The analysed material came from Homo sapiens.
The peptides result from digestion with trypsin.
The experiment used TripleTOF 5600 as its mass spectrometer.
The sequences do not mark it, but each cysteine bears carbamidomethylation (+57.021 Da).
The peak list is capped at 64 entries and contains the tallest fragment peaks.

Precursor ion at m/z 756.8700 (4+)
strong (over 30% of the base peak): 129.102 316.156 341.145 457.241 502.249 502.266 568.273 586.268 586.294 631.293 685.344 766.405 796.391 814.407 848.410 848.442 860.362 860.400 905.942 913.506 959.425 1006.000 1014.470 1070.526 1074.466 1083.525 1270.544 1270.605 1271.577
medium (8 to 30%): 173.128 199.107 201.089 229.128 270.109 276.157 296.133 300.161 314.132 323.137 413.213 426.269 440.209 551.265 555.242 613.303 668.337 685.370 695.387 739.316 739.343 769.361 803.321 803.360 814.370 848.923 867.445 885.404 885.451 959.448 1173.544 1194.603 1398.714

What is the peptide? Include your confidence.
{"QGTAVEVEAESLDPTVKPVDVGGDEPEEK": "99%"}

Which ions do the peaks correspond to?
[(129.102, "y_1-H2O+"), (199.107, "int(PT)"), (201.089, "int(EA)"), (270.109, "b_3-NH3+"), (276.157, "y_2+"), (316.156, "y_5++"), (341.145, "b_4-NH3+"), (440.209, "b_5-NH3+"), (457.241, "b_5+"), (502.249, "y_4+"), (568.273, "b_6-H2O+"), (586.294, "b_6+"), (631.293, "y_5+"), (668.337, "b_7-NH3+"), (685.344, "b_7+"), (796.391, "b_8-H2O+"), (814.407, "b_8+"), (848.410, "y_16++"), (860.362, "y_8+"), (905.942, "y_17++"), (959.425, "y_9+"), (1006.000, "y_19++"), (1014.470, "b_10+"), (1070.526, "y_20++"), (1074.466, "y_10+"), (1173.544, "y_11+"), (1270.605, "y_12+")]

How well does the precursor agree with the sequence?
Calculation gives m/z 756.8687, hence an error of +1.7 ppm.

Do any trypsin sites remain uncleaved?
Count: 0.

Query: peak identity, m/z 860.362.
The signal at m/z 860.362 corresponds to y_8+, namely the last 8 residues (GGDEPEEK), charge 1+.